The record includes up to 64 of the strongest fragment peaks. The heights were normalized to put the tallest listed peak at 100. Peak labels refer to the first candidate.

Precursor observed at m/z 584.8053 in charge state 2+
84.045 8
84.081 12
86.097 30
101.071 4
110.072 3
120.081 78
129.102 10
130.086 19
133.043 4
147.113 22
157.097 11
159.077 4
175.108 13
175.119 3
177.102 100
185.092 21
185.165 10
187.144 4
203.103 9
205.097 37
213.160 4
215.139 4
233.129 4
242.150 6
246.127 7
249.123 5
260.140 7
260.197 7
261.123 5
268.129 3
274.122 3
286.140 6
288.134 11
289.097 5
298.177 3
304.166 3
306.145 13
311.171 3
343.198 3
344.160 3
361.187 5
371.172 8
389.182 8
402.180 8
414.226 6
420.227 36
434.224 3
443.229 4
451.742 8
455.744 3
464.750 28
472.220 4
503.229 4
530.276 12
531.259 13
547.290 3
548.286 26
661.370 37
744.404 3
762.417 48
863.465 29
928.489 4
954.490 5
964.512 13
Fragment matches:
* 147.113 = y1+ +K
* 260.197 = y2+ +L
* 420.227 = y3+ +C[Carbamidomethyl]
* 548.286 = y4+ +Q
* 661.370 = y5+ +L
* 762.417 = y6+ +T
* 863.465 = y7+ +T
* 964.512 = y8+ +T
* 205.097 = b2+ +GF
* 306.145 = b3+ +T
* 129.102 = y1-H2O+
* 130.086 = y1-NH3+
* 530.276 = y4-H2O+
* 531.259 = y4-NH3+
* 744.404 = y6-H2O+
* 547.290 = y9-H2O++
* 288.134 = b3-H2O+
* 389.182 = b4-H2O+
* 177.102 = a2+
* 175.108 = internal-TT-CO
* 185.092 = internal-TT-H2O
* 187.144 = internal-TL-CO
* 203.103 = internal-TT
* 215.139 = internal-TL
* 242.150 = internal-LQ
* 246.127 = internal-C[Carbamidomethyl]L-CO
* 249.123 = internal-FT
* 274.122 = internal-C[Carbamidomethyl]L
* 289.097 = internal-QC[Carbamidomethyl]
* 343.198 = internal-TLQ
* 402.180 = internal-LQC[Carbamidomethyl]
* 503.229 = internal-TLQC[Carbamidomethyl]
* 84.045 = imm(Q-NH3)
* 84.081 = imm(K-NH3)
* 86.097 = imm(L/I)
* 101.071 = imm(Q)
* 120.081 = imm(F)
* 133.043 = imm(C(cam))
Likeliest peptide: GFTTTLQC[Carbamidomethyl]LK [almost certain]
Molecular formula: C51H85N13O16S; Calculated monoisotopic mass: 1167.5958 Da; Matched intensity: 82%; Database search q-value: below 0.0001; Protein match: Phospholipid/glycerol acyltransferase domain-containing protein (agpat3, A0A8P4G089); Species: Dicentrarchus labrax; Neutral mass: 1167.596 Da; Order not shown by the fragments: G1-F2

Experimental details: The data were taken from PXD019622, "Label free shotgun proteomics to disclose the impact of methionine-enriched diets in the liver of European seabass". Species: Dicentrarchus labrax. The sample: material: liver; time: 85 days of feeding. Digested with trypsin. Instrument of acquisition: Q Exactive.